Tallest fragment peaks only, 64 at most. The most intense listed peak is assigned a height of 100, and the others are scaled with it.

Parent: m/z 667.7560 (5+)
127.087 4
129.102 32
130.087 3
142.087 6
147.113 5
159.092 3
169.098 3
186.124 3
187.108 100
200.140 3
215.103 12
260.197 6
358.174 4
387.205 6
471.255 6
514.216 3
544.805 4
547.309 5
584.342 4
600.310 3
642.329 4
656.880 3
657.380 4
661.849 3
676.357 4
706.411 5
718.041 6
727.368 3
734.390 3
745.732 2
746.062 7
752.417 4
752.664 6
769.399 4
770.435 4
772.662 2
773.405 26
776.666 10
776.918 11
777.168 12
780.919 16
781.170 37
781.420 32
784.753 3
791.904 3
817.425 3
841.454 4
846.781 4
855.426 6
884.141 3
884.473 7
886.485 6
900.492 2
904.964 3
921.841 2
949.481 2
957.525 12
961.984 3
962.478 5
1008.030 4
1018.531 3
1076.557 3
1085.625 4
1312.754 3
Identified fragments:
147.113 → y(1)
260.197 → y(2)
547.309 → y(5)
676.357 → y(6)
773.405 → y(7)
387.205 → y(7)^2
886.485 → y(8)
957.525 → y(9)
1085.625 → y(10)
1312.754 → y(12)
656.880 → y(12)^2
706.411 → y(13)^2
770.435 → y(14)^2
1008.030 → y(18)^2
1076.557 → y(19)^2
718.041 → y(19)^3
884.141 → y(23)^3
921.841 → y(24)^3
215.103 → b(2)
962.478 → b(17)^2
129.102 → y(1)-H2O
130.087 → y(1)-NH3
781.420 → b(8)-NH3
187.108 → a(2)
186.124 → internal-GK
200.140 → internal-AK
358.174 → internal-N(+0.98)GGK
514.216 → internal-PEGTE
159.092 → immonium W
657.380 → y(12)^2+i
884.473 → y(23)^3+i
Best candidate: DVN(+0.98)GGKIIWAKHSEMQQVNLKALPEGTEIK (probable, 90%); else DVNGGKIIWAKHSEMQQVNLKALPEGTEIK at M+1 (unlikely, 5%)
Modified residues: deamidation on N3 | Molecular formula: C147H240N40O46S | Monoisotopic mass: 3333.7391 Da | Matched intensity: 63% | Source protein: Coatomer subunit beta' (LOC113504086, A0A7E5WNS7) | Taxon: Trichoplusia ni | Precursor neutral mass: 3333.744 Da | Residues the ladder does not order: D1-V2, N3-K6, I8-K11, S13-Q16, N19-L20, G26-E28

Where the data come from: Species sampled: Trichoplusia ni. Sample details: strain: High Five cells; material: purified recombinant human UBR4/KCMF1/CALM1 complex with copurified insect proteins; extract: HisTrap affinity and size-exclusion purification. Cleaved with Asp-N. For these measurements the instrument was Orbitrap Exploris 480 and fragmentation was done by HCD.